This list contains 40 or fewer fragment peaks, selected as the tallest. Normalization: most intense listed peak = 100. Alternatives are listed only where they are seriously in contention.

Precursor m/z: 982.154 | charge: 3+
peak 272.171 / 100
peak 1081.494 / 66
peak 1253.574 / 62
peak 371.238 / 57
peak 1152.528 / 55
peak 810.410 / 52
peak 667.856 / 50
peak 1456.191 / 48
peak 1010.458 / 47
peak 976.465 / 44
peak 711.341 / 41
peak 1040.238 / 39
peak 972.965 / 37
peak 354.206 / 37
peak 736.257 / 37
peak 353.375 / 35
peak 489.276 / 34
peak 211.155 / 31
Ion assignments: y2 = 272.171 | y3 = 371.238 | b15 2+ = 667.856 | b8 = 711.341 | b9 = 810.410 | precursor-NH3 3+ = 976.465 | y8 = 1010.458 | y9 = 1081.494 | y10 = 1152.528 | y11 = 1253.574
First choice: AASASSVHVPVSALGAGSAATAASEEMYVPR
Posterior probability: 0.90
Mods: none
Explained intensity: 66%
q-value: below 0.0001
Species: Homo sapiens
Precursor neutral mass: 2943.440 Da
Stretches of unproven order: A1-H8, P10-G15, A16-A20, S24-Y28, P30-R31

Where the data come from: Species listed for the study: Homo sapiens and Mus musculus. The peptides result from digestion with trypsin. Spectrometer: Q Exactive.